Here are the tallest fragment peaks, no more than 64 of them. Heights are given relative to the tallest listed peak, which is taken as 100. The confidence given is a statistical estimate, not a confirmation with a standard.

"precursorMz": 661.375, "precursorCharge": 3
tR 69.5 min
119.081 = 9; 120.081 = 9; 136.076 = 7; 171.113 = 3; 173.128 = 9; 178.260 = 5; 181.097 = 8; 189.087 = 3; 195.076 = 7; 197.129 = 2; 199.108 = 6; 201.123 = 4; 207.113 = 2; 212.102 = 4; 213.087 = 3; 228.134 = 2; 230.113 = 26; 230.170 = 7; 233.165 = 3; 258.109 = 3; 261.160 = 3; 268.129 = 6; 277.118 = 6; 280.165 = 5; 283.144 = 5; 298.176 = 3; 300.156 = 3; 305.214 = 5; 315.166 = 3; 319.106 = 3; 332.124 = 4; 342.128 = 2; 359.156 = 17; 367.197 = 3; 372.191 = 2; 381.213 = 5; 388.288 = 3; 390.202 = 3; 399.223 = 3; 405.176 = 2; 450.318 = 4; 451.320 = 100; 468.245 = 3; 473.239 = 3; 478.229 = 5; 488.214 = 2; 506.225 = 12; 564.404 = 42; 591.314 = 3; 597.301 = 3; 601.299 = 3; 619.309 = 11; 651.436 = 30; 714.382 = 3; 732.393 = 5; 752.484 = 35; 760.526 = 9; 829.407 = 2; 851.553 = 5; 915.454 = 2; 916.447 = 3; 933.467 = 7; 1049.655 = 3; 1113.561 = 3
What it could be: {"TQEFILNSPTVTSIK[+304.2071]": 0.99}
Formula: C83[13C]7H149N19[15N]2O28
Share of listed intensity explained: 81%
Bonds covered: 11 of 14
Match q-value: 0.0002
Precursor neutral mass: 1981.103 Da
Assignments:
119.081 = 9 unassigned; 120.081 = 9 immonium F; 136.076 = 7 unassigned; 171.113 = 3 internal PT-CO; 173.128 = 9 internal TV-CO; 178.260 = 5 unassigned; 181.097 = 8 internal PT-H2O; 189.087 = 3 internal TS; 195.076 = 7 unassigned; 197.129 = 2 unassigned; 199.108 = 6 internal PT; 201.123 = 4 internal TV; 207.113 = 2 unassigned; 212.102 = 4 b2-H2O; 213.087 = 3 b2-NH3; 228.134 = 2 internal LN; 230.113 = 26 b2; 230.170 = 7 unassigned; 233.165 = 3 internal FI-CO; 258.109 = 3 internal QE; 261.160 = 3 internal FI; 268.129 = 6 unassigned; 277.118 = 6 internal EF; 280.165 = 5 internal PTV-H2O; 283.144 = 5 unassigned; 298.176 = 3 internal PTV; 300.156 = 3 unassigned; 305.214 = 5 intact tag; 315.166 = 3 internal LNS; 319.106 = 3 unassigned; 332.124 = 4 unassigned; 342.128 = 2 b3-NH3; 359.156 = 17 b3; 367.197 = 3 unassigned; 372.191 = 2 internal EFI-H2O; 381.213 = 5 unassigned; 388.288 = 3 unassigned; 390.202 = 3 internal EFI; 399.223 = 3 internal PTVT; 405.176 = 2 internal QEF; 450.318 = 4 unassigned; 451.320 = 100 y1; 468.245 = 3 unassigned; 473.239 = 3 unassigned; 478.229 = 5 a4; 488.214 = 2 b4-H2O; 506.225 = 12 b4; 564.404 = 42 y2; 591.314 = 3 a5; 597.301 = 3 unassigned; 601.299 = 3 b5-H2O; 619.309 = 11 b5; 651.436 = 30 y3; 714.382 = 3 b6-H2O; 732.393 = 5 b6; 752.484 = 35 y4; 760.526 = 9 unassigned; 829.407 = 2 b7-NH3; 851.553 = 5 y5; 915.454 = 2 b8-H2O; 916.447 = 3 b8-NH3; 933.467 = 7 b8; 1049.655 = 3 y7; 1113.561 = 3 b10-H2O

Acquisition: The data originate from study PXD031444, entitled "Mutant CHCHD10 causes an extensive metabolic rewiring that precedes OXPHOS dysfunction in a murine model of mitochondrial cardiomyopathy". Source species: Mus musculus. Proteins were cut into peptides with trypsin. These are HCD spectra acquired on Orbitrap Fusion Lumos.